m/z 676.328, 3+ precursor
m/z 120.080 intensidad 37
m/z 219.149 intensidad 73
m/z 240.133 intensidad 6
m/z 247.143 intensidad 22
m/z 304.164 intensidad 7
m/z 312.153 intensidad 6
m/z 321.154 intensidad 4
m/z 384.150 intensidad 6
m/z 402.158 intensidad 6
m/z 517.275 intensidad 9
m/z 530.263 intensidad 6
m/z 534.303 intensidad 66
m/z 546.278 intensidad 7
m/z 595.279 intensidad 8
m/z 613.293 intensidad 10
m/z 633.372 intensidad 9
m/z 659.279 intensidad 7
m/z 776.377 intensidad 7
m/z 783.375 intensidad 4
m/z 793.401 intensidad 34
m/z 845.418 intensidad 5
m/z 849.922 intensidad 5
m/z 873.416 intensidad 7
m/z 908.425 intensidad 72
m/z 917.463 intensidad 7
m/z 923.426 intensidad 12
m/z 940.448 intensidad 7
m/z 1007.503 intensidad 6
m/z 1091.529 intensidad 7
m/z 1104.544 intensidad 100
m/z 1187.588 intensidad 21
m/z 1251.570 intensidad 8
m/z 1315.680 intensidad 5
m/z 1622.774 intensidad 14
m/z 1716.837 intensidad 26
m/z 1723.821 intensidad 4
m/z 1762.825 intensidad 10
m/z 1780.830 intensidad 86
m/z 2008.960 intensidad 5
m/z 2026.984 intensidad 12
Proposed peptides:
* FVGTGGEKM[Oxidation]PVDC[Carbamidomethyl]VPVYR: 99%
Modifications: oxidation on M9 and carbamidomethylation on C13
Chemical formula: C89H139N23O27S2
Explained intensity: 86%
Bonds covered: 12 of 17
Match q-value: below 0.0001
Residues whose order the peaks leave open: G6-K8, P15-R18
Fragment annotation:
  120.08 imm(F)
  219.15 a2+
  247.14 b2+
  304.16 b3+
  312.15 internal-PVD
  321.15 y2-NH3+
  517.28 y4-NH3+
  534.30 y4+
  633.37 y5+
  776.38 y6-NH3+
  783.38 y13++
  793.40 y6+
  908.43 y7+
  923.43 b9+
  940.45 y17++
  1007.50 y8+
  1104.54 y9+
  1187.59 y10-CH4SO+
  1251.57 y10+
  1315.68 y11-CH4SO+
  1622.77 y14+
  1716.84 y16-CH4SO+
  1723.82 y15+
  1762.83 y16-H2O+
  1780.83 y16+

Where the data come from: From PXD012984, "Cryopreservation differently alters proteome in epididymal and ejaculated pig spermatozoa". Sampled organism(s): Sus scrofa domesticus. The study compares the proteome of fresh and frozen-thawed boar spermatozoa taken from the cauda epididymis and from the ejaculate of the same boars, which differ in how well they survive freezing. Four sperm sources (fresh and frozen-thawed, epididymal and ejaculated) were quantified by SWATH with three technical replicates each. Experimental condition: material: spermatozoa. The digesting enzyme was trypsin. Data were collected on TripleTOF 5600.